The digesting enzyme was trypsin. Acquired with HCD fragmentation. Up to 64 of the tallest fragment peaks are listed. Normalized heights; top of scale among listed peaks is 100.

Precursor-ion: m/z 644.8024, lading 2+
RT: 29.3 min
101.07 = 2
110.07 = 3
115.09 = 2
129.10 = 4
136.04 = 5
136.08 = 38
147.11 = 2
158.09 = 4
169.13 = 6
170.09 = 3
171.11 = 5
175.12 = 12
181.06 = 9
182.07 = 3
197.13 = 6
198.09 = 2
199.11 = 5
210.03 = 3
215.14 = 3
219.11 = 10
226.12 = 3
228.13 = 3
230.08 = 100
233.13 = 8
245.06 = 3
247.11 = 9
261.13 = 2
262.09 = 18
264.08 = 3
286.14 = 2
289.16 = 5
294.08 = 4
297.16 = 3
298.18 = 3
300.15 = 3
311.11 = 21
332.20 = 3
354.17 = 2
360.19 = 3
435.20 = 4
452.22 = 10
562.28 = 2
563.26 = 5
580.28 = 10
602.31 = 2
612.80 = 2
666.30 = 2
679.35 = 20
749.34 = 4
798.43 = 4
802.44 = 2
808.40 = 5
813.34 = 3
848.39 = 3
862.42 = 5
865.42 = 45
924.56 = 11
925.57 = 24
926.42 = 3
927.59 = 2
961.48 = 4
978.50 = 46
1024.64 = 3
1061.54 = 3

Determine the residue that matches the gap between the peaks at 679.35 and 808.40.
Gap 129.05: glutamate (E), residue mass 129.04.

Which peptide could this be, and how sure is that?
* YM[Oxidation]IGEVQYGGR (99%)

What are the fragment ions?
- immonium Q, 101.07
- immonium Y, 136.08
- y1-NH3+, 158.09
- internal IG, 171.11
- y1+, 175.12
- internal VQ, 228.13
- internal M[Oxidation]I-CO, 233.13
- b2-CH4SO+, 247.11
- internal M[Oxidation]I, 261.13
- internal GEV, 286.14
- y3+, 289.16
- internal IGE, 300.15
- b2+, 311.11
- b3-CH4SO+, 360.19
- y4-NH3+, 435.20
- y4+, 452.22
- y5-NH3+, 563.26
- y5+, 580.28
- p-CH4SO++, 612.80
- y6+, 679.35
- y7+, 808.40
- y8-NH3+, 848.39
- y8+, 865.42
- y9-NH3+, 961.48
- y9+, 978.50

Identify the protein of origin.
Dynein axonemal heavy chain 8 (DNAH8, Q96JB1), residues 4109 to 4119.

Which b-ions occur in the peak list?
b2.

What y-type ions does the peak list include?
y1, y3, y4, y5, y6, y7, y8 and y9.

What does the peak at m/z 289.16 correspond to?
The signal at m/z 289.16 is annotated y3+: the last 3 residues (GGR), charge 1+.